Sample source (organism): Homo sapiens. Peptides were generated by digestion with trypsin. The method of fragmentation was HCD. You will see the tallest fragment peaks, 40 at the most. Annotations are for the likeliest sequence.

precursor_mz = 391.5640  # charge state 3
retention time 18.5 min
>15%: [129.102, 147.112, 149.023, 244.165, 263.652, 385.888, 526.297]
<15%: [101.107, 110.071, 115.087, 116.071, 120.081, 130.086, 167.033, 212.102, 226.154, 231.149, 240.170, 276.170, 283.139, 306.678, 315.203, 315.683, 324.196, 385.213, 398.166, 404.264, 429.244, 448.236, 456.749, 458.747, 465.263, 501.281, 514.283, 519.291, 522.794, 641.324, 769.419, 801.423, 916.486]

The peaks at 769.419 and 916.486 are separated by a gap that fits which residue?
Gap of 147.067 observed, consistent with residue mass 147.068 for phenylalanine (F).

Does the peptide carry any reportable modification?
The answer is no.

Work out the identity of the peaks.
129.102 -> b2 2+, 526.297 -> y5, 244.165 -> y2, 263.652 -> y5 2+, 147.112 -> y1, 385.888 -> parent-NH3 3+, 283.139 -> PNA internal, 522.794 -> y9 2+, 315.683 -> b5-NH3 2+, 315.203 -> y3, 130.086 -> y1-NH3, 641.324 -> y6, 276.170 -> KF internal, 212.102 -> PN internal, 226.154 -> y2-H2O, 120.081 -> F immonium, 429.244 -> y4, 456.749 -> b8-NH3 2+, 458.747 -> y8 2+, 519.291 -> KFKD internal, 324.196 -> b5 2+, 465.263 -> b8 2+, 514.283 -> y9-NH3 2+, 769.419 -> y7, 404.264 -> b3, 240.170 -> b2-NH3, 101.107 -> a1, 916.486 -> y8, 385.213 -> y7 2+, 398.166 -> DPNA internal

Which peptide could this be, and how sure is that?
* KKFKDPNAPK - high, 99%